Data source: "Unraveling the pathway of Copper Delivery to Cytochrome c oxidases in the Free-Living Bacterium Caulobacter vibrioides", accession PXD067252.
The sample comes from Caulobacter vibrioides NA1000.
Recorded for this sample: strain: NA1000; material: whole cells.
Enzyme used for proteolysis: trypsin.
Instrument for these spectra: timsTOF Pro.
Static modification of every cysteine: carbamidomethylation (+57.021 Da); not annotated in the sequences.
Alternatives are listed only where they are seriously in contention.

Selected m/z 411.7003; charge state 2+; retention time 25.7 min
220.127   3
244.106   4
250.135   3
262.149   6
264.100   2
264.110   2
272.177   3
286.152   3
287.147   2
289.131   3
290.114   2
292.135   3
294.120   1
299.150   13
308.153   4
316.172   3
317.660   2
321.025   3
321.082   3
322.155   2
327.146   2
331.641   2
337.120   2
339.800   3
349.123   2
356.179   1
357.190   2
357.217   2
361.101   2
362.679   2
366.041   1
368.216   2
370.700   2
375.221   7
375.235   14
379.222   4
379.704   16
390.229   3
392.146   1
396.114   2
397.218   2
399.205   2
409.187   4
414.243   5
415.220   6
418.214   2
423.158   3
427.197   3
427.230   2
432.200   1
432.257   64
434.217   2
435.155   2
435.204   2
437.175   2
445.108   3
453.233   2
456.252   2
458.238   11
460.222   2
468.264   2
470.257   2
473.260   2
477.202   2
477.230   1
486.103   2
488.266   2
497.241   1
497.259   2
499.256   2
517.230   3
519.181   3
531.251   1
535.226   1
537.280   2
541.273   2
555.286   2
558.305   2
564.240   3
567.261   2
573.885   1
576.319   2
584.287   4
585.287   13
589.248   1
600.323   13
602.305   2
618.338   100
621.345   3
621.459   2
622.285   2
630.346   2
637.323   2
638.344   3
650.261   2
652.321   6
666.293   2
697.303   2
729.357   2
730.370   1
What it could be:
* GM(+15.99)WGLSR (near certain)
Modified residues: oxidation on M2 | Elemental formula: C35H55N11O10S | Monoisotopic mass: 821.3854 Da | Mass error: +0.8 ppm | Explained intensity: 46% | Cleavages seen: 4 of 6 | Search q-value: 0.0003 | Protein: Large ribosomal subunit protein uL6 (rplF, B8H4E9) | Location: 63-69 | Observed mass: 821.386 Da
Assigned peaks: 244.106: int(WG) | 262.149: y2 | 327.146: b3-CH4SO | 357.190: int(WGL) | 375.235: y3 | 414.243: y4-H2O | 432.257: y4 | 584.287: b6-CH4SO | 600.323: y5-H2O | 618.338: y5